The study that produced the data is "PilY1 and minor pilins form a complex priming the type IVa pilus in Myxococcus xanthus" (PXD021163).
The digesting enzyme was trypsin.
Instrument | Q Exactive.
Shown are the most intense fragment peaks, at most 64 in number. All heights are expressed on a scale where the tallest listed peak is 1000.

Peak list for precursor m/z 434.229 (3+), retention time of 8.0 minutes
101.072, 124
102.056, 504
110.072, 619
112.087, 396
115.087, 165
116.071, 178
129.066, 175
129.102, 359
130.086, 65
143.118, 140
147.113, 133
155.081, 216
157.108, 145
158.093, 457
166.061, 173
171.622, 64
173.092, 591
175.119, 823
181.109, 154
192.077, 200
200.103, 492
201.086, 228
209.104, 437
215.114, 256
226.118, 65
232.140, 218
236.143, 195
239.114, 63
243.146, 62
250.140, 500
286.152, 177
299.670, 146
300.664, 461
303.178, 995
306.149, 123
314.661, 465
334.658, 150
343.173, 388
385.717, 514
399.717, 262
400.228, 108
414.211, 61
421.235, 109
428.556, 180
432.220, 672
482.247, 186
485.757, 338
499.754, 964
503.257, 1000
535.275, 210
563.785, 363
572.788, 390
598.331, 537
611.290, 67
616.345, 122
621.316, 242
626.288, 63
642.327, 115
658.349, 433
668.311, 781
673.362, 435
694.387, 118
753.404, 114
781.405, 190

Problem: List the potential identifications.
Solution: RRGEEGLAEAGR
Conf.: almost certain, 99%

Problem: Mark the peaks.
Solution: 101.072 int AG-28, 102.056 imm E, 112.087 imm R-17, 129.066 int AG, 157.108 b2(2+), 158.093 y1-17, 173.092 int AE-28, 175.119 y1, 201.086 int AE, 215.114 y2-17, 232.140 y2, 250.140 b4(2+), 286.152 y3-17, 299.670 y6-18(2+), 303.178 y3, 306.149 b5-17(2+), 314.661 b5(2+), 334.658 b6-17(2+), 343.173 b6(2+), 399.717 b7(2+), 414.211 y4-18, 428.556 prec-17(3+), 432.220 y4, 482.247 b4-17, 499.754 b9(2+), 503.257 y5, 535.275 b10(2+), 563.785 b11(2+), 572.788 y11(2+), 598.331 y6-18, 611.290 b5-17, 616.345 y6, 668.311 b6-17, 673.362 y7